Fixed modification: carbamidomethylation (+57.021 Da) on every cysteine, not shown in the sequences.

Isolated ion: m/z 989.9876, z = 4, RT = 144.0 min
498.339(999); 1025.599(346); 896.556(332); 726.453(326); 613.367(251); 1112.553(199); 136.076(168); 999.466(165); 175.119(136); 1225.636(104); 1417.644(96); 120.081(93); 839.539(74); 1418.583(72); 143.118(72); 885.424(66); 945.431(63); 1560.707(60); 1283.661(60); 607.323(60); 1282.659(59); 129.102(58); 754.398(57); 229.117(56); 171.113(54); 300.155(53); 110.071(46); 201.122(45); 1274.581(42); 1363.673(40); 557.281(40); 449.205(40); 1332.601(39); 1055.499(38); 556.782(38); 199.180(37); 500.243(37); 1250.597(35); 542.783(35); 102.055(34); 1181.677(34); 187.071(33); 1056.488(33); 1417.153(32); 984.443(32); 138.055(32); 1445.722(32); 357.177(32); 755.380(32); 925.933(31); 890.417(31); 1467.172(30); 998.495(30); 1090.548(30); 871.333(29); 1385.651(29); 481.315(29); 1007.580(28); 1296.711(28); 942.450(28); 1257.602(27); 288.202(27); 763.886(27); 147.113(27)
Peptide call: GLEVAHFMNILGYDAM[Oxidation]ALGNHEFDNGVEGLIDPLLR
Confidence: secure, 99%
Not ruled out: none in contention
Modifications: oxidation on M16; Molecular formula: C176H270N46O54S2; Calculated mass: 3955.9237 Da; Precursor error: -0.6 ppm; Explained intensity: 81%; Cleavages seen: 20 of 35; Measured neutral mass: 3955.921 Da
Annotated peaks: 102.055 -> immonium E; 110.071 -> immonium H; 120.081 -> immonium F; 136.076 -> immonium Y; 143.118 -> a2; 171.113 -> b2; 175.119 -> y1; 187.071 -> internal DA; 201.122 -> internal EV-CO; 229.117 -> internal EV; 288.202 -> y2; 300.155 -> b3; 449.205 -> internal LGYD; 481.315 -> y4-NH3; 498.339 -> y4; 500.243 -> b9^2; 556.782 -> b10^2; 557.281 -> b10^2+i; 607.323 -> b6; 613.367 -> y5; 726.453 -> y6; 754.398 -> b7; 839.539 -> y7; 885.424 -> b8; 896.556 -> y8; 999.466 -> b9; 1007.580 -> y9-H2O; 1025.599 -> y9; 1112.553 -> b10; 1181.677 -> y11; 1225.636 -> b11; 1282.659 -> b12; 1283.661 -> b12+i; 1417.153 -> b26^2; 1417.644 -> b26^2+i; 1445.722 -> b13

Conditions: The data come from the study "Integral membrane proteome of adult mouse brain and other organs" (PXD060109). The analysed material came from Mus musculus. Membrane preparations extracted with 100 mM Na2CO3 pH 11, pellets solubilized in ComplexioLyte91, short SDS-PAGE, in-gel tryptic digestion; nanoLC C18 reversed-phase, LTQ Orbitrap XL (also Q Exactive HF-X), label-free quantification. Recorded for this sample: genotype: wild type; material: lung; extract: integral membrane fraction (carbonate-extracted); time: adult. Enzyme: trypsin.